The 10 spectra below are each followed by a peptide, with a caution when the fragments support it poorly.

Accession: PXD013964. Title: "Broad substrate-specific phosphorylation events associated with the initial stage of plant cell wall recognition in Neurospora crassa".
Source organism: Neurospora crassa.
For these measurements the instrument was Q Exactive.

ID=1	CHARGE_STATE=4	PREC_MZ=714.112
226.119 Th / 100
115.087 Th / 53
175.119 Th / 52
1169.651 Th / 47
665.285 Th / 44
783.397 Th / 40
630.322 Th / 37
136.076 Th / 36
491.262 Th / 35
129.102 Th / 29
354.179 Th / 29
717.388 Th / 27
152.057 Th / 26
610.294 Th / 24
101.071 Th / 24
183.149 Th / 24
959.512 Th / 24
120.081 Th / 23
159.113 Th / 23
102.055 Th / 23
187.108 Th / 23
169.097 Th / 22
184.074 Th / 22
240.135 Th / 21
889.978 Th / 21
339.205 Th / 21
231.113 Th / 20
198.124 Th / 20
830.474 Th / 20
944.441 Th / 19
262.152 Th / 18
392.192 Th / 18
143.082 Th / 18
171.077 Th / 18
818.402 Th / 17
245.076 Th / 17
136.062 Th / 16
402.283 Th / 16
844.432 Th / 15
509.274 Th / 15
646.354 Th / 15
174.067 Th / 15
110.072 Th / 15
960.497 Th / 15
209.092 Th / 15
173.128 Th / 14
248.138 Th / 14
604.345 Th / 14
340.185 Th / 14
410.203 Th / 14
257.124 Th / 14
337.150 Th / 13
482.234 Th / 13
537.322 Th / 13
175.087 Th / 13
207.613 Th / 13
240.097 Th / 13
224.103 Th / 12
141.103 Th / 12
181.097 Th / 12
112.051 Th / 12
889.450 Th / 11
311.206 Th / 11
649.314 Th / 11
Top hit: unassigned

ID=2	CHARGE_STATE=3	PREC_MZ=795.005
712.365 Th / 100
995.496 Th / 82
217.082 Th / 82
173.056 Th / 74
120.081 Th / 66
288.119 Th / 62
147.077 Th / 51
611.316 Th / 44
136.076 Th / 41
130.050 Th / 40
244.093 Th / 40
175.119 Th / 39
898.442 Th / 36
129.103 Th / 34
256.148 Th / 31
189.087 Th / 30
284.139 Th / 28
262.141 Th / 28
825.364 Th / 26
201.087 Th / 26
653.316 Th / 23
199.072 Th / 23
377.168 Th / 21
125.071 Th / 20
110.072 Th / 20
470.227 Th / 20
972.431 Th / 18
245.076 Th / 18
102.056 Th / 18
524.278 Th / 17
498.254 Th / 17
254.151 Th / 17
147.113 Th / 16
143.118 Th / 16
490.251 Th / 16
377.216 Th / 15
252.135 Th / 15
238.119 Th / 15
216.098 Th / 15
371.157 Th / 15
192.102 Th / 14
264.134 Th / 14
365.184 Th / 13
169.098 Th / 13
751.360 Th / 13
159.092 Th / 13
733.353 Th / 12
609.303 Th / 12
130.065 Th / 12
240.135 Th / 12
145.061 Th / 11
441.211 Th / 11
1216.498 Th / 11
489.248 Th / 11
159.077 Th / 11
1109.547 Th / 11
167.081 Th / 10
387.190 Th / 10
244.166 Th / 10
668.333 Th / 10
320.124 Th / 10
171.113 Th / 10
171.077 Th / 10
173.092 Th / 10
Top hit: not identified

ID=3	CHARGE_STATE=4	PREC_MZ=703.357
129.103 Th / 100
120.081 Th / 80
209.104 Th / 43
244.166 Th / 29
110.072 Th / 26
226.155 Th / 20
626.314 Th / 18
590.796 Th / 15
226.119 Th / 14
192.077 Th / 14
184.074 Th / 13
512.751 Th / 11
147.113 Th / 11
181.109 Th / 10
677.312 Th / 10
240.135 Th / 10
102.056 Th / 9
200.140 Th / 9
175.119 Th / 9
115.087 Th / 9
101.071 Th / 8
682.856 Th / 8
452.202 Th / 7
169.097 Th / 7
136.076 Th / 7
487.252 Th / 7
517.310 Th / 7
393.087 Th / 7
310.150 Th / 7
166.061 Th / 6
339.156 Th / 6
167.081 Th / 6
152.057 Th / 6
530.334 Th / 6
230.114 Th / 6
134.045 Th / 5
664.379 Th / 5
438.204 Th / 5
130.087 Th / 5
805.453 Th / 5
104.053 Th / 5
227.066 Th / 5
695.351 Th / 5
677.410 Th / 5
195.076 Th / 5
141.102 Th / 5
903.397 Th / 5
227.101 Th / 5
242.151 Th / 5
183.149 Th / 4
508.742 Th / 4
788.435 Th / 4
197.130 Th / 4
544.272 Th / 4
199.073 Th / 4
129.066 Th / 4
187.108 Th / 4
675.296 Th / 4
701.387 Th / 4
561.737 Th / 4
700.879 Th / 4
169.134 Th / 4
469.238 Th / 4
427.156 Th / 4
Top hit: not identified

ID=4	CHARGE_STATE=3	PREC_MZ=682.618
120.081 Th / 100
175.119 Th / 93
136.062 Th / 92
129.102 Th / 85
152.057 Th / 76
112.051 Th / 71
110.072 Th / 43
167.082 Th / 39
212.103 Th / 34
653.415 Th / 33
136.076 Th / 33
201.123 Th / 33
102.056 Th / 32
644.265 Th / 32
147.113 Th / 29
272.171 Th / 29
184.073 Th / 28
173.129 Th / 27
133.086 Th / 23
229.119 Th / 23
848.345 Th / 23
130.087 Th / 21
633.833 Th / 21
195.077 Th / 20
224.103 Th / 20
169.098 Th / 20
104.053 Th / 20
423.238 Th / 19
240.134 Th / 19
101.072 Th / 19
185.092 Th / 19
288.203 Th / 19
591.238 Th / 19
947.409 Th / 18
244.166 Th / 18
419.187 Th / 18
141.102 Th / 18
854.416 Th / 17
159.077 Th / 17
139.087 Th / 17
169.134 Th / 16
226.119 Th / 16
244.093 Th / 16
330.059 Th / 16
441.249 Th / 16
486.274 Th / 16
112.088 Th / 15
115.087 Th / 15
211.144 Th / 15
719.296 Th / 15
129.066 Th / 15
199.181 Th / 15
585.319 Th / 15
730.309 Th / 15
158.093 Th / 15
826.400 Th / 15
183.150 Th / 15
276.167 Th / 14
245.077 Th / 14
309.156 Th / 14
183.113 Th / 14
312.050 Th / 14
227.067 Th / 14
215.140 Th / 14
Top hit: TDRSDS[Phospho]PLFVEQGDEDR
ID confidence: 0.75
Competing matches: TDRS[Phospho]DSPLFVEQGDEDR 0.15; T[Phospho]DRSDSPLFVEQGDEDR 0.10
These differ only in where the modification sits.
Peak identities under the best match: 175.12 y1 | 419.19 y3 | 591.24 y5 | 719.30 y6 | 848.35 y7 | 947.41 y8 | 158.09 y1-NH3 | 644.27 b6-H3PO4 | 101.07 Imm-Q | 102.06 Imm-E | 112.09 Imm-R-NH3 | 120.08 Imm-F

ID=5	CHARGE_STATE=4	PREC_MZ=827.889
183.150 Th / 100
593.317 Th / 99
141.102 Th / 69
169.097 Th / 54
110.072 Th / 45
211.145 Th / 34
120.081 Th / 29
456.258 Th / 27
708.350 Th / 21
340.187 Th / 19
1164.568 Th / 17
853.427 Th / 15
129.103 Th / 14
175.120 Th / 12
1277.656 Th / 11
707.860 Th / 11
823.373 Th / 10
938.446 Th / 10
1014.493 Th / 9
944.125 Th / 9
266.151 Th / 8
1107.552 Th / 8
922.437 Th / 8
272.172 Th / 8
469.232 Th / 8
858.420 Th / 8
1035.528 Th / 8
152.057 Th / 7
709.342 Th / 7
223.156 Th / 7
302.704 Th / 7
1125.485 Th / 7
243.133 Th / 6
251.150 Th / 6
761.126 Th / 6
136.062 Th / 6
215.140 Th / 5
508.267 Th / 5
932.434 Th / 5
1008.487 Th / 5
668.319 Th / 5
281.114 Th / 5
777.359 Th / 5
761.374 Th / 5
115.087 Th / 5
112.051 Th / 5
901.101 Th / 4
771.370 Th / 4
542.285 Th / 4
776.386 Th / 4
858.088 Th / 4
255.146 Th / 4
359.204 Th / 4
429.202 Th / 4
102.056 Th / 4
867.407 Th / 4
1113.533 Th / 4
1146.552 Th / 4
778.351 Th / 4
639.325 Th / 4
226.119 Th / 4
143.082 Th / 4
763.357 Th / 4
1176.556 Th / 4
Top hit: not identified

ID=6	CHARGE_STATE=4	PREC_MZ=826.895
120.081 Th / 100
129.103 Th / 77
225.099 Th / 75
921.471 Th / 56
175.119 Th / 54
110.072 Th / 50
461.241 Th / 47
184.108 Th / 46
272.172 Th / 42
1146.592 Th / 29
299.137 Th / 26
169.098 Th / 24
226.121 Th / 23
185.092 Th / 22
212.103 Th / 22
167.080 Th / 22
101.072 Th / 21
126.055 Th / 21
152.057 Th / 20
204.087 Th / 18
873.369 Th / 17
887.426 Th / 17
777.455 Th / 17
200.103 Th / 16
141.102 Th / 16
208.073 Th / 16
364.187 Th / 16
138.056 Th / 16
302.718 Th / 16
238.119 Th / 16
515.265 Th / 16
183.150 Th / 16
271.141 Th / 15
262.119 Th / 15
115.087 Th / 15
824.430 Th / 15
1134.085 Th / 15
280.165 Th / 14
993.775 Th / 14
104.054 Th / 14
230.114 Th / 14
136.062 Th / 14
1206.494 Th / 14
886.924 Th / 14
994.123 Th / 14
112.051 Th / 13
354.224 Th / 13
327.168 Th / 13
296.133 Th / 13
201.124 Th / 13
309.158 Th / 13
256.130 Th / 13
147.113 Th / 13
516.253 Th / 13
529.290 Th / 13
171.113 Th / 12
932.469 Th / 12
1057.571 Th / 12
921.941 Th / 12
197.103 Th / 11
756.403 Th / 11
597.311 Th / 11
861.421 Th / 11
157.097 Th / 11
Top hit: none found

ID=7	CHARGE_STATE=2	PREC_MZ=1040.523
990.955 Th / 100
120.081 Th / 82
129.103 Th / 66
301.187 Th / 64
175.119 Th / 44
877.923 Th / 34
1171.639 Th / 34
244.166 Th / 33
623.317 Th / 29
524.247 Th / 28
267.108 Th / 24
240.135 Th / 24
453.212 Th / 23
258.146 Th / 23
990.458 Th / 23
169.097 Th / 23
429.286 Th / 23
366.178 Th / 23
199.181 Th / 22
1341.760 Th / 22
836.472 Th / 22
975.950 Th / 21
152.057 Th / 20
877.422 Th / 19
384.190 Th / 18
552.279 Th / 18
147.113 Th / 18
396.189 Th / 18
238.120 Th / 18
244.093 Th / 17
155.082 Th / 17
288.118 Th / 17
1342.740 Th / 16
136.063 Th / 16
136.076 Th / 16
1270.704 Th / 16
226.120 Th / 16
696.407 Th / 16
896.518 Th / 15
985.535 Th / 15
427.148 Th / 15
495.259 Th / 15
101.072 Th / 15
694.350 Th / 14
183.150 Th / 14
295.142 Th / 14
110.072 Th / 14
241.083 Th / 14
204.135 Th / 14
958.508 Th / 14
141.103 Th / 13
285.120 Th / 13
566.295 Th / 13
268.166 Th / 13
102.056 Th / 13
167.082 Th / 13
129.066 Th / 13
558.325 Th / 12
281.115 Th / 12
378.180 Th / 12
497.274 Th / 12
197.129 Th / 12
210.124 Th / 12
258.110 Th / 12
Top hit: GASSVS[Phospho]AVAVSVALQDEKPGK
ID confidence: 0.40
Competing matches: GASS[Phospho]VSAVAVSVALQDEKPGK 0.40; GAS[Phospho]SVSAVAVSVALQDEKPGK 0.15
These differ only in where the modification sits.
Peak identities under the best match: 147.11 y1 | 204.14 y2 | 301.19 y3 | 429.29 y4 | 558.33 y5 | 985.54 y9 | 1171.64 y11 | 1270.70 y12 | 1341.76 y13 | 129.07 b2 | 129.10 y1-H2O | 285.12 b4-H2O | 384.19 b5-H2O | 101.07 a2 | 240.14 AVS-H2O internal | 258.15 AVS internal | 102.06 Imm-E

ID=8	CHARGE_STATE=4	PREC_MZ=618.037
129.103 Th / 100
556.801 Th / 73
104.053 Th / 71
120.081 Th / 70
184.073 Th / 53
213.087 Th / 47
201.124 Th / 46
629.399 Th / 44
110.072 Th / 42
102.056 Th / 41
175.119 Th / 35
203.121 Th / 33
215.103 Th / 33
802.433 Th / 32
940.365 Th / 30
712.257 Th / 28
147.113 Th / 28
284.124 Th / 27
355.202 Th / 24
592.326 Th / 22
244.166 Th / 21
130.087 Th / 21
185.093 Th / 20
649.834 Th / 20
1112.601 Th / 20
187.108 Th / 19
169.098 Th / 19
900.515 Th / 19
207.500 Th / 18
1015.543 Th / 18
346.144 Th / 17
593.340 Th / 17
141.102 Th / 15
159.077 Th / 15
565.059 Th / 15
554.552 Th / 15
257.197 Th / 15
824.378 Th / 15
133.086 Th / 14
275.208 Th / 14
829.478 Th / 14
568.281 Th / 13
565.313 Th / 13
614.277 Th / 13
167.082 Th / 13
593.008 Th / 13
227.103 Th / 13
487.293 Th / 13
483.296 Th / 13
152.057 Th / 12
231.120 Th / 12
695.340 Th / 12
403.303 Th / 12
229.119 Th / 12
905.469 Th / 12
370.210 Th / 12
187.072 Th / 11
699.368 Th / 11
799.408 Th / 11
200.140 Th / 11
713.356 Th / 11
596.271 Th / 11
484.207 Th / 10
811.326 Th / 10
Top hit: not identified

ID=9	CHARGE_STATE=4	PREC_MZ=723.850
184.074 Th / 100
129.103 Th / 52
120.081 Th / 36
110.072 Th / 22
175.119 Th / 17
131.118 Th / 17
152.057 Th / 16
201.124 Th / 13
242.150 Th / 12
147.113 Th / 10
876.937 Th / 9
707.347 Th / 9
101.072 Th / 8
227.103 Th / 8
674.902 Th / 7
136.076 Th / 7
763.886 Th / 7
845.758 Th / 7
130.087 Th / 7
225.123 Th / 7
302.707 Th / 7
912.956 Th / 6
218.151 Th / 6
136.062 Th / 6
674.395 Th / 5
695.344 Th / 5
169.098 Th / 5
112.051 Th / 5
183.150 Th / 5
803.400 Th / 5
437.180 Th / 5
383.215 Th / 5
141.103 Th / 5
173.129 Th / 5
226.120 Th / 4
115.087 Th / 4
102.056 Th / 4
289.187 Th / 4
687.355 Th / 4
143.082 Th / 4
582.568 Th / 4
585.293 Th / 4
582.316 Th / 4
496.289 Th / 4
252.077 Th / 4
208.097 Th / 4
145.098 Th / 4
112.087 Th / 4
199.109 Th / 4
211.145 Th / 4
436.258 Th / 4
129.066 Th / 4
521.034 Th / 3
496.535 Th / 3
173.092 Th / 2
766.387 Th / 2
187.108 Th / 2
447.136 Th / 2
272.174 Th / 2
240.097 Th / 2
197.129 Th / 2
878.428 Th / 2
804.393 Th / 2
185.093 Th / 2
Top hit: no reliable match

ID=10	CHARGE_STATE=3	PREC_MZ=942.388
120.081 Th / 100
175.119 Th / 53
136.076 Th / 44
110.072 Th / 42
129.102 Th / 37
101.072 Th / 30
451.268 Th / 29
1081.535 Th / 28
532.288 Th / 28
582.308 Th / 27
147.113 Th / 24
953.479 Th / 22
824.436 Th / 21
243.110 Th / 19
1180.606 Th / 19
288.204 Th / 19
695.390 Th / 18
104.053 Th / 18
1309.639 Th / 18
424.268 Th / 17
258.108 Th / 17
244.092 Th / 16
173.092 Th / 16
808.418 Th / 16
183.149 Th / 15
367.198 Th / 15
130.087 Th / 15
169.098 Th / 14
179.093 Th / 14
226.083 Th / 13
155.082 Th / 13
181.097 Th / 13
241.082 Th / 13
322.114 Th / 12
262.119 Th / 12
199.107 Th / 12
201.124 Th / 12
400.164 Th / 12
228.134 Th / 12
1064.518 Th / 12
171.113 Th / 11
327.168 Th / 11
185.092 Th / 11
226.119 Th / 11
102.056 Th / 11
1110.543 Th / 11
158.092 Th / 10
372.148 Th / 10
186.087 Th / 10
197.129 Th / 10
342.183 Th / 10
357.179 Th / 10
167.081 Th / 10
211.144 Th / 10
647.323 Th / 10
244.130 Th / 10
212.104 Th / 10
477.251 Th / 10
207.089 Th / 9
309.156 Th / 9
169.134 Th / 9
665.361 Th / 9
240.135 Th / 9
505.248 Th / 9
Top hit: no reliable match